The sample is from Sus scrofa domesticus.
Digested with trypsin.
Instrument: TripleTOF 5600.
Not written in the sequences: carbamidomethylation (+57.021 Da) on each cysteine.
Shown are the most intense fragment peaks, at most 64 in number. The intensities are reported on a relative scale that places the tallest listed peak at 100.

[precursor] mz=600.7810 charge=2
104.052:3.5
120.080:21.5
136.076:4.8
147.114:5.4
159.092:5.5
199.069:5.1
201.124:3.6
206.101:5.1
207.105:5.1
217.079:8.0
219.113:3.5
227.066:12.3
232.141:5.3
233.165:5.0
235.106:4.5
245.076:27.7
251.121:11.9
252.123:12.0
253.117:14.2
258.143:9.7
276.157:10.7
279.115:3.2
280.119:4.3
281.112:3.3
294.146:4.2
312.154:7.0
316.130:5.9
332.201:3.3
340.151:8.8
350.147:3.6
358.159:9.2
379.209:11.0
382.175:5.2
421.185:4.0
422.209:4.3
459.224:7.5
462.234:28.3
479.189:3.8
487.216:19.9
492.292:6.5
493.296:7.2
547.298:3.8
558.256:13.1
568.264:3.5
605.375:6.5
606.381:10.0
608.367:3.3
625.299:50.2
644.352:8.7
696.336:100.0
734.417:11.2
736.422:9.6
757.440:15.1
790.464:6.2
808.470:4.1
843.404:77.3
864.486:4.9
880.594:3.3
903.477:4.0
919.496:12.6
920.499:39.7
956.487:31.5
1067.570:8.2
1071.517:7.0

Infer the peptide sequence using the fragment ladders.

The precursor ion at m/z 600.7810 carries charge 2+, so its neutral mass is 1199.547 Da.

y ions, from the C-terminus, starting at water plus a proton (19.018):
y1 147.114: +128.096 = K
y2 276.157: +129.043 = E
y3 462.234: +186.077 = W
y4 625.299: +163.065 = Y
y5 696.336: +71.037 = A
y6 843.404: +147.068 = F
y7 956.487: +113.083 = L/I
y8 1071.517: +115.030 = D
From the final y ion to the whole peptide (MH+): 129.04 = E

For the b series, read from the N-terminus and start from a proton (1.007):
b2 245.076: +244.069 = a gap that fits D + E, or M(+15.99) + P (order open)
b3 358.159: +113.083 = L/I

Answer: the peptide is EDLFAYWEK, with calculated mass 1199.550 Da. Caveat: nothing in these steps tells L from I.

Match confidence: 99%
Fragment assignments: 120.08 = immonium F, 136.08 = immonium Y, 147.11 = y1+, 159.09 = immonium W, 217.08 = a2+, 219.11 = int FA, 227.07 = b2-H2O+, 235.11 = int AY, 245.08 = b2+, 258.14 = y2-H2O+, 276.16 = y2+, 316.13 = int WE, 340.15 = b3-H2O+, 358.16 = b3+, 382.18 = int FAY, 421.19 = int AYW, 422.21 = y6++, 462.23 = y3+, 487.22 = b4-H2O+, 558.26 = b5-H2O+, 625.30 = y4+, 696.34 = y5+, 843.40 = y6+, 956.49 = y7+, 1071.52 = y8+